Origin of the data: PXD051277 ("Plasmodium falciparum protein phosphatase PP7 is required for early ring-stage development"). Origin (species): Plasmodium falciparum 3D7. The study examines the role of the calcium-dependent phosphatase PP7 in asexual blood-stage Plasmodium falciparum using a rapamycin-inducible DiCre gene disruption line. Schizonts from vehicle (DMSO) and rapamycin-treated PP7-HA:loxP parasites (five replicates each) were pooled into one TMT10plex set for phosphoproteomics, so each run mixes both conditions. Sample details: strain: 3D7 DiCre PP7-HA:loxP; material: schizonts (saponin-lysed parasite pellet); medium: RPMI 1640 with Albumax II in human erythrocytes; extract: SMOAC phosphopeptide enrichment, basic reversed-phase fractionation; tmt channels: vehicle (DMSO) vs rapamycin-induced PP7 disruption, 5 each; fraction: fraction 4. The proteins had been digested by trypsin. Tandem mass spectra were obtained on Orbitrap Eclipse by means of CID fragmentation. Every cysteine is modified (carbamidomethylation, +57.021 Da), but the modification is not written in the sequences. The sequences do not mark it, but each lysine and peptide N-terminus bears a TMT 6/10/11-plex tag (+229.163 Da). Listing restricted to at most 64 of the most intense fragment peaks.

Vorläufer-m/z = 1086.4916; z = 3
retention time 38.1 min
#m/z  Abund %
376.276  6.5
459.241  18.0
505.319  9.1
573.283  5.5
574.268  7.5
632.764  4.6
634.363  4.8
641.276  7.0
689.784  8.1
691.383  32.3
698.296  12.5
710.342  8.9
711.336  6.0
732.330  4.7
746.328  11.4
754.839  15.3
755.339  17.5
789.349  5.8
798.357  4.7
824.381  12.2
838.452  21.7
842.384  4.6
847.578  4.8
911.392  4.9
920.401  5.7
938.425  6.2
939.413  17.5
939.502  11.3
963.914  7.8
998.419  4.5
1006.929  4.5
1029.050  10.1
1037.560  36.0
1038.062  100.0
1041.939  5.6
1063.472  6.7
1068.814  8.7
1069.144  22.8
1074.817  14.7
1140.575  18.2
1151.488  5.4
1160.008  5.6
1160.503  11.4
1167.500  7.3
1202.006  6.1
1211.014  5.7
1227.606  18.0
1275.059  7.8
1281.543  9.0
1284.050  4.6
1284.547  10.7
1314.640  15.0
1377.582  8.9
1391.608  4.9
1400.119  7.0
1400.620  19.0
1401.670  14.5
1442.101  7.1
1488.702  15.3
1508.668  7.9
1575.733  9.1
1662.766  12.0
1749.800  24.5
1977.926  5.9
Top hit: NDNHNN(deam)NNNNISSSSSSSSNTFGEEK [50%] / NDNHNNNN(deam)NNISSSSSSSSNTFGEEK [20%] / NDNHNNN(deam)NNNISSSSSSSSNTFGEEK [20%]
Protein match: Subtilisin-like protease 1 (SUB1, Q8I0V0) | Position in protein: 103-128 | Measured neutral mass: 3256.453 Da
Ion assignments (first sequence): {"y4": 691.383, "y15": 1749.800, "y5": 838.452, "y24^2 M+1": 1400.620, "y8": 1140.575, "y9": 1227.606, "b2": 459.241, "b11^2 M+1": 755.339, "b6": 939.413, "y12": 1488.702, "b11^2": 754.839, "y10": 1314.640, "y11": 1401.670, "b10^2": 698.296, "b5": 824.381, "y14": 1662.766, "b11-17^2": 746.328, "y6": 939.502, "b22^2 M+1": 1284.547, "y2": 505.319, "y13": 1575.733, "b9": 1281.543, "b4": 710.342, "b10-18": 1377.582, "b10-17^2": 689.784, "b11": 1508.668, "b16-17^2": 963.914, "b8": 1167.500, "y24^2": 1400.119, "b9^2": 641.276, "y1": 376.276, "b21-17^2": 1202.006, "b12-18^2": 789.349, "b3": 573.283, "y24-17^2": 1391.608, "y3": 634.363, "b12^2": 798.357, "b9-17^2": 632.764, "b22^2": 1284.050, "b17-18^2": 1006.929}